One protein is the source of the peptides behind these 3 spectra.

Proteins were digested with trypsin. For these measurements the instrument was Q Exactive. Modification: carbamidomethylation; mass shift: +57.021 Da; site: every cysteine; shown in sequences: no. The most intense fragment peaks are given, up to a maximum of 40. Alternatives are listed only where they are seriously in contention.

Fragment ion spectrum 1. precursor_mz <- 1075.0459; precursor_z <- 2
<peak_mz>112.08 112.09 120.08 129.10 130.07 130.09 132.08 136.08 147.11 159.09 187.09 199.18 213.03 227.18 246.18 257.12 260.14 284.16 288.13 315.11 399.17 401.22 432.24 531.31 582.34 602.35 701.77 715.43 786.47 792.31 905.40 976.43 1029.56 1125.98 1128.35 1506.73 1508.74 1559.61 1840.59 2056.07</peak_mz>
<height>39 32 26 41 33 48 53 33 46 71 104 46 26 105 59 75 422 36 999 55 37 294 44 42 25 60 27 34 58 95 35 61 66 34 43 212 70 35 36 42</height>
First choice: TWIIEPGCYGWALAVGEVK (almost certain, 99%)
Fragment assignments: y1-H2O+ (129.10), y1-NH3+ (130.09), imm. Y (136.08), y1+ (147.11), imm. W (159.09), internal II-CO (199.18), internal II (227.18), y2+ (246.18), a2+ (260.14), b2+ (288.13), internal PGC (315.11), b3+ (401.22), y4+ (432.24), y5+ (531.31), y6+ (602.35), y7+ (715.43), y8+ (786.47), y14+ (1506.73)

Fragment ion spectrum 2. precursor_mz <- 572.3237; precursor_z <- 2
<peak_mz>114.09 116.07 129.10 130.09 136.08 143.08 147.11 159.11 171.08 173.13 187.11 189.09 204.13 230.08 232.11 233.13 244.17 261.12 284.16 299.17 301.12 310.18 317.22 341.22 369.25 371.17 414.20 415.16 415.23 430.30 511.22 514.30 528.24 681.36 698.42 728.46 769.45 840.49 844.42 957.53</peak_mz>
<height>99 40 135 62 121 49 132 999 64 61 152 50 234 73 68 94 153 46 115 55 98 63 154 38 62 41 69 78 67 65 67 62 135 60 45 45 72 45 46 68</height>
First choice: SVNDANLIIGK (almost certain, 99%)
Fragment assignments: y1-H2O+ (129.10), y1-NH3+ (130.09), y1+ (147.11), a2+ (159.11), b2+ (187.11), y2+ (204.13), internal ND (230.08), internal ANL (299.17), internal NDA (301.12), y3+ (317.22), internal NLI (341.22), internal DANL (414.20), internal NDAN (415.16), y4+ (430.30), y7+ (728.46), y9+ (957.53)
Another precursor seems to contribute: STLAAAIVGNPK/2 at m/z 571.33, with b2+ (189.09), y2+ (244.17), y4+ (415.23), y5+ (514.30), y7+ (698.42), y8+ (769.45), y9+ (840.49)

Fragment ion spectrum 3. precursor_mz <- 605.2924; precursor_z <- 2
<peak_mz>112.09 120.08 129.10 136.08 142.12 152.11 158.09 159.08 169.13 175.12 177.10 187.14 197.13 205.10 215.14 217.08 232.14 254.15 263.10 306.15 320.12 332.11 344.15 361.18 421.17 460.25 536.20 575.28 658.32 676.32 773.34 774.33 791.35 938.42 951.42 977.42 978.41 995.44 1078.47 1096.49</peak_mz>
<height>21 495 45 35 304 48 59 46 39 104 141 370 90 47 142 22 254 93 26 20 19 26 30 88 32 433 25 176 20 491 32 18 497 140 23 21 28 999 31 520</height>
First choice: ITGFDTDVEGR (almost certain, 99%)
Fragment assignments: imm. R-NH3 (112.09), imm. F (120.08), y1-NH3+ (158.09), internal TG (159.08), y1+ (175.12), internal GF-CO (177.10), a2+ (187.14), b2-H2O+ (197.13), internal GF (205.10), b2+ (215.14), internal DT (217.08), y2+ (232.14), b3-H2O+ (254.15), internal FD (263.10), internal TGF (306.15), internal GFD (320.12), internal DTD (332.11), y3-NH3+ (344.15), y3+ (361.18), internal TGFD (421.17), y4+ (460.25), y5+ (575.28), y6-H2O+ (658.32), y6+ (676.32), y7-H2O+ (773.34), y7-NH3+ (774.33), y7+ (791.35), y8+ (938.42), y9+ (995.44), y10+ (1096.49)

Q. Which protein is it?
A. Phosphatase/nucleotidase (TPE_0660, S6A320, Treponema pedis).

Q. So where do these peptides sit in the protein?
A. TWIIEPGCYGWALAVGEVK (303-321), SVNDANLIIGK (361-371), ITGFDTDVEGR (591-601).

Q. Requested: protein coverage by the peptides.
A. Of the 636 residues in the protein, the peptides cover 41, or 6%.